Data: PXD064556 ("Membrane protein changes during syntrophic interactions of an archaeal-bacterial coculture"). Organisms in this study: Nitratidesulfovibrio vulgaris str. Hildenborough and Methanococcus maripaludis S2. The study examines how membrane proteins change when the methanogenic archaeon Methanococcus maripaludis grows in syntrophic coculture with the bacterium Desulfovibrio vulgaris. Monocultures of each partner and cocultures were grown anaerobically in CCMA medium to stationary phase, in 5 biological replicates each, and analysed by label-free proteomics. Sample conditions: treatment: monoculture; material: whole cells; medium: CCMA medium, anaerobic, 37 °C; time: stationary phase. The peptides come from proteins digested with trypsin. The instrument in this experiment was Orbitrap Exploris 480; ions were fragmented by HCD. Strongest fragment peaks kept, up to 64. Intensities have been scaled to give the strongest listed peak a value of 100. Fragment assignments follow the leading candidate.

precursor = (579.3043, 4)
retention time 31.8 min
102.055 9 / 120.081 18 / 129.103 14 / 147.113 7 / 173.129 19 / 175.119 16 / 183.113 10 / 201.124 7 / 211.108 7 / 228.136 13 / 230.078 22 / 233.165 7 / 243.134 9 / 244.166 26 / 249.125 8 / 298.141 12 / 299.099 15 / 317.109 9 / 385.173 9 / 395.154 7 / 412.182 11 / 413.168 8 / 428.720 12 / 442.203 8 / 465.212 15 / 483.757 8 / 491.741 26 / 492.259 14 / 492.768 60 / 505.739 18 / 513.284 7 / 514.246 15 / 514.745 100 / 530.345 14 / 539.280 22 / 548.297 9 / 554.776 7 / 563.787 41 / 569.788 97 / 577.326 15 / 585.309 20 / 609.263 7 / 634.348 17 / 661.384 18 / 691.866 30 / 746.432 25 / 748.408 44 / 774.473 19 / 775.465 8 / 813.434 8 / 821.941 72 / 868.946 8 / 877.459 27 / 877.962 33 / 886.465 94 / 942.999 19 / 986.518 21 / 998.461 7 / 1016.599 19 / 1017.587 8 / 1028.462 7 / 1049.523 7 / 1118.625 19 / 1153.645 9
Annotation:
175.119 y_1 +R
530.345 y_4 +NIK
661.384 y_5 +M
774.473 y_6 +L
1016.599 y_8 +EI
1153.645 y_9 +H
577.326 y_9++
634.348 y_10++ +N
691.866 y_11++ +D
748.408 y_12++ +I
821.941 y_13++ +F
548.297 y_13+++
886.465 y_14++ +E
942.999 y_15++ +I
986.518 y_16++ +S
228.136 b_2 +IN
813.434 y_13-NH3++
877.459 y_14-H2O++
877.962 y_14-NH3++
211.108 b_2-NH3
412.182 b_4-H2O
413.168 b_4-NH3
173.129 SI-CO internal
183.113 SI-H2O internal
201.124 SI internal
230.078 ND internal
243.134 IE internal
299.099 NDS-H2O internal
317.109 NDS internal
102.055 imm(E)
120.081 imm(F)
ID: INDSIEFIDNHEILMNIKR (prob. 50%); or LNDSIEFIDNHEILMNIKR (prob. 50%)
The sequence fits with Ile and with Leu.